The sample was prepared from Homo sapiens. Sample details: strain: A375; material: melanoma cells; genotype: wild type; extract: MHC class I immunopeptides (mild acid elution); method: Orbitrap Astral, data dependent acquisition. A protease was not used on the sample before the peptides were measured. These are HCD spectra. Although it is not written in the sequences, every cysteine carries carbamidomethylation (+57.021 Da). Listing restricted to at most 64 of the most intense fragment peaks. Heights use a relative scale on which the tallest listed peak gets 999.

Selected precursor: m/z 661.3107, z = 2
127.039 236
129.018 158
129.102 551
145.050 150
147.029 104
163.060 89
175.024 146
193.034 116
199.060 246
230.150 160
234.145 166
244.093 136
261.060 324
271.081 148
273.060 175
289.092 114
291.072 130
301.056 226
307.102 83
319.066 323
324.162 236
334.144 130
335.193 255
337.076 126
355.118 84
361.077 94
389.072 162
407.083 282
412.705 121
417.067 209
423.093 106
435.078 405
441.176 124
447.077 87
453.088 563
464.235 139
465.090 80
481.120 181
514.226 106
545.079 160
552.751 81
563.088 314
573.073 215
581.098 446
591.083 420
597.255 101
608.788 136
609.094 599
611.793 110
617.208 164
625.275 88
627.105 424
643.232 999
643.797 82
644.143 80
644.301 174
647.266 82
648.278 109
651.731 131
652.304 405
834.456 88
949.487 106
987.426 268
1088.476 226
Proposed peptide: GGEEDEKLETKS (high, 99%)
Modified residues: none; Precursor mass error: +1.8 ppm; Intensity explained: 16%; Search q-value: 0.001; Protein's organism: Homo sapiens; Residues whose order the peaks leave open: G1-E3, K7-L8
Ions assigned:
234.145 → y2
244.093 → b3
335.193 → y3
464.235 → y4
608.788 → b11²⁺
617.208 → b6
652.304 → precursor-H2O²⁺
834.456 → y7
949.487 → y8
987.426 → b9
1088.476 → b10